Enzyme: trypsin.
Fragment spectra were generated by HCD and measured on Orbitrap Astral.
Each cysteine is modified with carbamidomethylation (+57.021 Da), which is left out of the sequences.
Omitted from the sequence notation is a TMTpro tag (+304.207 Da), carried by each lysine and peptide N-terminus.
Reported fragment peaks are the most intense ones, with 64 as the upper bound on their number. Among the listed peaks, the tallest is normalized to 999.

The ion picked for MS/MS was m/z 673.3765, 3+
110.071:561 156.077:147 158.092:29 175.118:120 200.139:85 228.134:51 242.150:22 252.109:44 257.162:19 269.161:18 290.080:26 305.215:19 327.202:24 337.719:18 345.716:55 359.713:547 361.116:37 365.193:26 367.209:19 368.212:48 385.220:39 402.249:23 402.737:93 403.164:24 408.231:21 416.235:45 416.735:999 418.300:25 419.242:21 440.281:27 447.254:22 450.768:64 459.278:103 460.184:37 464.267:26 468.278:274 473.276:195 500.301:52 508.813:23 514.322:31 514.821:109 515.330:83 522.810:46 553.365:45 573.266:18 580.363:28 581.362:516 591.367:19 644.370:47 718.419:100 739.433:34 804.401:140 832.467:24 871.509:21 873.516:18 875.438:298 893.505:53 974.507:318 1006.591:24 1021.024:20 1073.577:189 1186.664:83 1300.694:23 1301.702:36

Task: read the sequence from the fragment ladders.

A neutral mass of 2017.108 Da follows from the precursor at m/z 673.3765 with charge 3+.

Reading from the C-terminal end, the y series starts at water plus a proton (19.018):
y1 175.118: +156.100 = R
y3 402.249: +227.131 = a gap consistent with A + R, or L/I + N, or Q + V
y4 515.330: +113.081 = L/I
y5 644.370: +129.040 = E
y6 804.401: +160.031 = C(+57.02)
y7 875.438: +71.037 = A
y8 974.507: +99.069 = V
y9 1073.577: +99.070 = V
y10 1186.664: +113.087 = L/I
y11 1300.694: +114.030 = N
How far from the last y ion to MH+? 717.42 = an unresolved gap

From a start of one proton (1.007), the b ions read from the N-terminal end:
b1 468.278: +467.271 = Y with the terminal +304.21
b2 581.362: +113.084 = L/I
b3 718.419: +137.057 = H
b4 832.467: +114.048 = N

Result: YLHNLVVACEL(227.131 Da)R, incomplete where a mass is shown. Mass does not tell L from I, so L stands for either.

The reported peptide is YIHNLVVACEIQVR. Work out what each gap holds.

227.131 Da is QV, whose residues add up to 227.127.
Total: 2017.110 Da calculated, 2017.108 Da from the precursor.

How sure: 99%
Annotation:
* 175.118 = y1
* 402.249 = y3
* 515.330 = y4
* 644.370 = y5
* 804.401 = y6
* 875.438 = y7
* 974.507 = y8
* 1073.577 = y9
* 1186.664 = y10
* 1300.694 = y11
* 468.278 = b1
* 581.362 = b2
* 718.419 = b3
* 359.713 = b3^2
* 832.467 = b4
* 416.735 = b4^2
* 473.276 = b5^2
* 522.810 = b6^2
* 158.092 = y1-NH3
* 257.162 = y2-NH3
* 385.220 = y3-NH3
* 464.267 = b5-H2O^2
* 440.281 = a1
* 553.365 = a2
* 200.139 = int. NL-CO
* 228.134 = int. NL
* 242.150 = int. IQ
* 252.109 = int. HN
* 290.080 = int. CE
* 327.202 = int. NLV
* 361.116 = int. ACE
* 365.193 = int. IHN
* 403.164 = int. CEI
* 460.184 = int. VACE
* 110.071 = imm. H
* 305.215 = whole tag
* 1301.702 = y11 iso1